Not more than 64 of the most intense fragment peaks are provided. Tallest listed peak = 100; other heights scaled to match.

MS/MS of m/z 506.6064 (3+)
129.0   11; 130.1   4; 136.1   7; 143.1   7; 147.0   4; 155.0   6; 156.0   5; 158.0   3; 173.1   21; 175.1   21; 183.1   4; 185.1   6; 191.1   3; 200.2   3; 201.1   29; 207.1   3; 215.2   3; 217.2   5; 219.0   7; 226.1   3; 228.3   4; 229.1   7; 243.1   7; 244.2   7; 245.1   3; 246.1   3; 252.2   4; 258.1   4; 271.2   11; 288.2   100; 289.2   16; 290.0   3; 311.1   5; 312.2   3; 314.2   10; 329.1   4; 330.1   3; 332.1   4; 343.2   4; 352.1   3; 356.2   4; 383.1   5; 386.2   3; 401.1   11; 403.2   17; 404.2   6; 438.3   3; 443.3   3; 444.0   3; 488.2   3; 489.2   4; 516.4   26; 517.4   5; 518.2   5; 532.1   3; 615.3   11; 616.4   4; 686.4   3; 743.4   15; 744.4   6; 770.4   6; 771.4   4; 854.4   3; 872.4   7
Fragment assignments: 175.1 [y_1]; 288.2 [y_2]; 403.2 [y_3]; 516.4 [y_4]; 615.3 [y_5]; 686.4 [y_6]; 743.4 [y_7]; 872.4 [y_8]; 201.1 [b_2]; 314.2 [b_3]; 401.1 [b_4]; 271.2 [y_2-NH3]; 386.2 [y_3-NH3]; 173.1 [a_2]; 404.2 [y_3 iso1]; 517.4 [y_4 iso1]; 616.4 [y_5 iso1]; 744.4 [y_7 iso1]
Candidates, best first: {"AEISMLEGAVLDIR via the M+1 peak": "fairly confident, 90%", "SPRDDAAYLAGLIR": "doubtful, 5%"}
Elemental formula: C65H113N17O22S; Monoisotopic mass: 1515.7967 Da; Matched intensity: 59%; Observed mass: 1516.797 Da (M+1 peak); Order not fixed by the main ion series: A1-E2, M5-L6

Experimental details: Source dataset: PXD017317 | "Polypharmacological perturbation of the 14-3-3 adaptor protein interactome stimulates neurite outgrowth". Taxon: Rattus norvegicus. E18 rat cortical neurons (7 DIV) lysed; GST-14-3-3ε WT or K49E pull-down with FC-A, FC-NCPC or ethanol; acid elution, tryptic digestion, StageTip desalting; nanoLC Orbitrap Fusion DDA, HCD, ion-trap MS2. Experimental condition: material: cortical neuron lysate; time: 7 days in vitro; extract: GST-14-3-3 epsilon pull-down. The sample was digested using trypsin. Instrument used: Orbitrap Fusion. The fragment scans are low resolution (about ±0.5 m/z).